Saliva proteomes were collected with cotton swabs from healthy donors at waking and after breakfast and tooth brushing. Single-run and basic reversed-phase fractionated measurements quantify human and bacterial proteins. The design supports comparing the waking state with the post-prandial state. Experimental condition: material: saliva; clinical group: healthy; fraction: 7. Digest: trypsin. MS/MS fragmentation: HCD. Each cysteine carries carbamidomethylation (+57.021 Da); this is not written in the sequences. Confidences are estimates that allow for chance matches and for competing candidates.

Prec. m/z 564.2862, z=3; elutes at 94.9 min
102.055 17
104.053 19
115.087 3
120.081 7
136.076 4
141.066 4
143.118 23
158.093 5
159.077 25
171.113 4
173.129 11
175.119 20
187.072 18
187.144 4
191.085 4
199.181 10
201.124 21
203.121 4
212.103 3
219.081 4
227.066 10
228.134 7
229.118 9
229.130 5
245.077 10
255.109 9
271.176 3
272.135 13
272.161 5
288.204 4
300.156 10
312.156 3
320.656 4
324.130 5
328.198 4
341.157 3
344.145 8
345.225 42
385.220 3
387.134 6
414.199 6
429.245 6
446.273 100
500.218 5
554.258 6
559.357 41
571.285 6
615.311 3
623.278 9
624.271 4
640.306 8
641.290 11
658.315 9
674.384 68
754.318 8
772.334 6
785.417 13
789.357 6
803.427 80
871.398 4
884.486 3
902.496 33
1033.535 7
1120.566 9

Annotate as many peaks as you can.
m/z 175.119: y1 +R
m/z 288.204: y2 +L
m/z 345.225: y3 +G
m/z 446.273: y4 +T
m/z 559.357: y5 +I
m/z 674.384: y6 +D
m/z 803.427: y7 +E
m/z 902.496: y8 +V
m/z 1033.535: y9 +M
m/z 1120.566: y10 +S
m/z 187.072: b2 +DA
m/z 300.156: b3 +I
m/z 414.199: b4 +N
m/z 571.285: b5 +R(cit)
m/z 658.315: b6 +S
m/z 789.357: b7 +M
m/z 158.093: y1-NH3
m/z 271.176: y2-NH3
m/z 328.198: y3-NH3
m/z 429.245: y4-NH3
m/z 785.417: y7-H2O
m/z 884.486: y8-H2O
m/z 554.258: b5-NH3
m/z 640.306: b6-H2O
m/z 641.290: b6-NH3
m/z 320.656: b6-H2O(2+)
m/z 772.334: b7-NH3
m/z 871.398: b8-NH3
m/z 159.077: a2
m/z 272.161: a3
m/z 143.118: internal GL-CO
m/z 171.113: internal GL
m/z 191.085: internal SM-CO
m/z 201.124: internal VE-CO
m/z 219.081: internal SM
m/z 227.066: internal ED-H2O
m/z 228.134: internal IN
m/z 229.118: internal VE
m/z 245.077: internal ED
m/z 272.135: internal NR(cit)
m/z 344.145: internal VED
m/z 385.220: internal INR(cit)
m/z 102.055: immonium E
m/z 104.053: immonium M

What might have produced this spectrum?
DAINR(cit)SMVEDITGLR
Match probability: 95%
Next best: DAIN(deam)RSMVEDITGLR (5%)
The peaks do not settle the modification site.

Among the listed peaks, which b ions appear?
b2, b3, b4, b5, b6 and b7.

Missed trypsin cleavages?
No missed cleavages.

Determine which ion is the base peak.
m/z: 446.273 | Ion: y4 | Description: the last 4 residues (TGLR), charge 1+